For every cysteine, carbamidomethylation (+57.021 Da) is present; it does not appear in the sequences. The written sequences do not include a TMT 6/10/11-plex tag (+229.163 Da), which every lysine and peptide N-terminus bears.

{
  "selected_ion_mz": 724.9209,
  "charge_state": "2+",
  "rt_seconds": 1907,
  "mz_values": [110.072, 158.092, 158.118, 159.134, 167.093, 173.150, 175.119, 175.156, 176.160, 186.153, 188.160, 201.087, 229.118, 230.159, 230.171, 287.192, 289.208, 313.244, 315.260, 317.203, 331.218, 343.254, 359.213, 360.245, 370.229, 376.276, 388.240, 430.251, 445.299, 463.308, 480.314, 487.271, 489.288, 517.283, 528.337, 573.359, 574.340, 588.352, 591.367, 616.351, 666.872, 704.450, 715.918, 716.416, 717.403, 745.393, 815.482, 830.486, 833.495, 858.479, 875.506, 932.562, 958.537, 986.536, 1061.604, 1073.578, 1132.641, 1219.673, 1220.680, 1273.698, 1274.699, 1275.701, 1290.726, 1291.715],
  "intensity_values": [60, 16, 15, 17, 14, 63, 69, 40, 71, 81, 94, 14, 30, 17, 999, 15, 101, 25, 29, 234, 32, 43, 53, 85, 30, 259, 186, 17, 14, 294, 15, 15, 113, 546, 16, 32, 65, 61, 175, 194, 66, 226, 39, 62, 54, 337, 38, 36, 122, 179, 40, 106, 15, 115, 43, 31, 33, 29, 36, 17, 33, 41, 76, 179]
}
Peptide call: SAEVELQSK
Est. probability: 0.99
PTMs: only the fixed ones | Calculated mass: 1447.8288 Da | Intensity explained: 78% | Backbone bonds with an ion: 8 of 8 | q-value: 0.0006
Matched peaks: y1 376.276 | y2 463.308 | y3 591.367 | y4 704.450 | y5 833.495 | y6 932.562 | y7 1061.604 | y8 1132.641 | b1 317.203 | b2 388.240 | b3 517.283 | b4 616.351 | b5 745.393 | b6 858.479 | b7 986.536 | b8 1073.578 | y2-H2O 445.299 | y3-H2O 573.359 | y3-NH3 574.340 | y5-H2O 815.482 | b2-H2O 370.229 | a1 289.208 | a2 360.245 | a3 489.288 | a4 588.352 | a5 717.403 | a6 830.486 | a7 958.537 | prec-H2O^2 715.918 | prec-NH3^2 716.416 | int. AE 201.087 | int. EV 229.118 | intact tag 230.171

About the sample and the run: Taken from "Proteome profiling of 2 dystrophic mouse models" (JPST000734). The material is from Mus musculus. The protein sample was treated with trypsin for digestion. Run on Q Exactive, fragmented with HCD.